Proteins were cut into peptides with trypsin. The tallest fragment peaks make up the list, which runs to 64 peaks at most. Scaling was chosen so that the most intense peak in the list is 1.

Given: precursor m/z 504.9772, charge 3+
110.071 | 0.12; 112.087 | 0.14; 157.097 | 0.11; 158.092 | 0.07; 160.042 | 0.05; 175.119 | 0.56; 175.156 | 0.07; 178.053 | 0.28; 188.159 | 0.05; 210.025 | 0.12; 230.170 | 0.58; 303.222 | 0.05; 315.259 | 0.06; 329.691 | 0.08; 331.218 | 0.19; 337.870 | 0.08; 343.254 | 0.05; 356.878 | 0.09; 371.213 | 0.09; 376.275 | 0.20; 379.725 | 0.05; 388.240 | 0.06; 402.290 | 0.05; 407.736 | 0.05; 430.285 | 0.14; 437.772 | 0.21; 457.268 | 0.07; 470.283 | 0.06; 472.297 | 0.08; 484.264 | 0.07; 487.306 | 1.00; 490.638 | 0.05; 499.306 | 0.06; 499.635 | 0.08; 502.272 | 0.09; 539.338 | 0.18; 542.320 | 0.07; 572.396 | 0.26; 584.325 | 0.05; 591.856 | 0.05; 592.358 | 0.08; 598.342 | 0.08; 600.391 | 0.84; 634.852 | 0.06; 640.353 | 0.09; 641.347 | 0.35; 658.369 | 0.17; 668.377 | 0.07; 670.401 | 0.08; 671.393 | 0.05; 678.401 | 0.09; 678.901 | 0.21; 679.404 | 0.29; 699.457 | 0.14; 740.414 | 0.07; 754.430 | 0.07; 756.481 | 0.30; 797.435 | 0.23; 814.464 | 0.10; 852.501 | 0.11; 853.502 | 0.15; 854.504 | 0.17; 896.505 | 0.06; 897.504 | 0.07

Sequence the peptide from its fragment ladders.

The precursor sits at m/z 504.9772 with charge 3+, so the neutral mass is 1511.910 Da.

y series, C-terminal residue first, counted from water plus a proton (19.018):
y1 175.119: +156.101 = R
y3 388.240: +213.121 = a gap consistent with G + R, or N + V
y 658.369: +270.129 = a gap consistent with N + R
y 814.464: +156.095 = a gap consistent with R, or G + V
From the last y ion to the whole peptide (MH+): 698.45 = an unassigned stretch

b series, N-terminal end first, starting from the mass of a proton (1.007):
b1 331.218: +330.211 = T with the terminal +229.16
b2 430.285: +99.067 = V
b3 487.306: +57.021 = G
b4 600.391: +113.085 = L/I
b5 699.457: +99.066 = V
b6 756.481: +57.024 = G

From b 756.481, y 658.369 and the neutral mass: 99.07 = V

Partial sequence: (tmt)-TVGLVGV{270.129}{213.121}R. Each L may be isoleucine.

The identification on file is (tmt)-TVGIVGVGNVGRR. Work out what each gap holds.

- GNV: calculated 270.133, observed 270.129
- GR: calculated 213.123, observed 213.121
Calculated mass 1511.910 Da; observed 1511.910 Da.

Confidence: very high, 99%
Marked peaks: 175.12 is y(1), 388.24 is y(3), 658.37 is y(6), 329.69 is y(6)++, 814.46 is y(8), 407.74 is y(8)++, 457.27 is y(9)++, 542.32 is y(11)++, 591.86 is y(12)++, 331.22 is b(1), 430.29 is b(2), 487.31 is b(3), 600.39 is b(4), 699.46 is b(5), 756.48 is b(6), 158.09 is y(1)-NH3, 371.21 is y(3)-NH3, 470.28 is y(4)-NH3, 584.33 is y(5)-NH3, 641.35 is y(6)-NH3, 740.41 is y(7)-NH3, 797.44 is y(8)-NH3, 896.51 is y(9)-NH3, 303.22 is a(1), 402.29 is a(2), 572.40 is a(4), 499.31 is precursor-NH3+++, 157.10 is int(VG), 112.09 is R-NH3 immonium, 230.17 is intact tag